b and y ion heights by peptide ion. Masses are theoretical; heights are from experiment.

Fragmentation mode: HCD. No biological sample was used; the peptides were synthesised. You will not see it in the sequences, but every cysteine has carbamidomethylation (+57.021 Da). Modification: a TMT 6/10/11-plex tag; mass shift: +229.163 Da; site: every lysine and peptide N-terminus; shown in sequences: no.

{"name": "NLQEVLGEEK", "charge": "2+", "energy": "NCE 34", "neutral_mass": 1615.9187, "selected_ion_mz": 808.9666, "msms": {"691.382": [100, "y4"], "714.398": [97, "b4"], "804.466": [82, "y5"], "813.467": [81, "b5"], "344.213": [63, "b1"], "376.276": [59, "y1"], "457.297": [56, "b2"], "505.318": [53, "y2"], "926.551": [47, "b6"], "903.535": [46, "y6"], "1032.578": [46, "y7"], "585.356": [38, "b3"], "1160.636": [37, "y8"], "1273.720": [30, "y9"], "634.361": [20, "y3"], "1112.615": [18, "b8"], "983.572": [17, "b7"]}}

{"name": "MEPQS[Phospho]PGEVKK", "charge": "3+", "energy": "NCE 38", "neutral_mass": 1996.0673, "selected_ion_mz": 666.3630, "msms": {"558.363": [100, "y6^2+"], "490.253": [54, "b2"], "361.211": [19, "b1"], "376.276": [17, "y1"], "416.805": [16, "y3^2+"], "481.326": [6, "y4^2+"], "715.365": [6, "b4"], "367.270": [4, "y2^2+"], "509.837": [4, "y5^2+"], "733.534": [4, "y2"], "587.306": [3, "b3"], "1115.719": [3, "y6"], "754.418": [2, "y9^2+"], "832.602": [2, "y3"], "1018.666": [1, "y5"]}}

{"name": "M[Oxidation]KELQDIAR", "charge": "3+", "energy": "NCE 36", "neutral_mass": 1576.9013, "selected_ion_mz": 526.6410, "msms": {"359.240": [100, "y3"], "175.119": [76, "y1"], "610.341": [44, "b6^2+"], "601.359": [31, "y8^2+"], "715.410": [11, "y6"], "432.257": [9, "b3^2+"], "474.267": [7, "y4"], "488.799": [7, "b4^2+"], "666.883": [7, "b7^2+"], "702.402": [7, "b8^2+"], "844.452": [7, "y7"], "246.156": [5, "y2"], "367.735": [4, "b2^2+"], "552.828": [4, "b5^2+"], "377.206": [2, "b1"]}}

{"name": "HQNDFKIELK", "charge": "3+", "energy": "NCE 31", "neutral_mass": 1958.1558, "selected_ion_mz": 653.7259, "msms": {"618.402": [100, "y3"], "724.358": [48, "b4"], "796.974": [28, "y9^2+"], "614.846": [19, "b6^2+"], "735.909": [19, "b8^2+"], "367.229": [17, "b1"], "732.945": [15, "y8^2+"], "376.276": [13, "y1"], "489.360": [12, "y2"], "671.388": [11, "b7^2+"], "731.486": [11, "y4"], "792.451": [7, "b9^2+"], "675.924": [6, "y7^2+"], "495.288": [5, "b2"], "544.876": [4, "y5^2+"], "609.331": [4, "b3"], "871.426": [3, "b5"], "1235.813": [1, "y6"]}}

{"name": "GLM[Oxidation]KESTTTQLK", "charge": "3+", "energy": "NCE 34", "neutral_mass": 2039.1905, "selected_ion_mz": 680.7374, "msms": {"376.276": [100, "y1"], "489.360": [60, "y2"], "617.418": [60, "y3"], "718.466": [60, "y4"], "517.309": [40, "b5^2+"], "611.349": [40, "b7^2+"], "661.873": [40, "b8^2+"], "776.426": [40, "b10^2+"], "819.514": [40, "y5"], "920.561": [40, "y6"], "287.192": [20, "b1"], "400.276": [20, "b2"], "560.825": [20, "b6^2+"], "712.397": [20, "b9^2+"], "747.451": [20, "y9^2+"], "1007.593": [20, "y7"]}}

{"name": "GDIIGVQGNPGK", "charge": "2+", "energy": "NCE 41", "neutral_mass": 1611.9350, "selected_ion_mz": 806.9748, "msms": {"402.219": [100, "b2"], "530.350": [50, "y3"], "515.303": [36, "b3"], "685.408": [32, "b5"], "628.387": [19, "b4"], "376.276": [17, "y1"], "784.477": [11, "b6"], "701.414": [9, "y5"], "912.535": [6, "b7"], "985.563": [6, "y8"], "287.192": [5, "b1"], "433.297": [5, "y2"], "644.393": [5, "y4"], "1083.600": [5, "b9"], "829.473": [4, "y6"], "969.557": [4, "b8"], "928.541": [1, "y7"], "1098.647": [1, "y9"]}}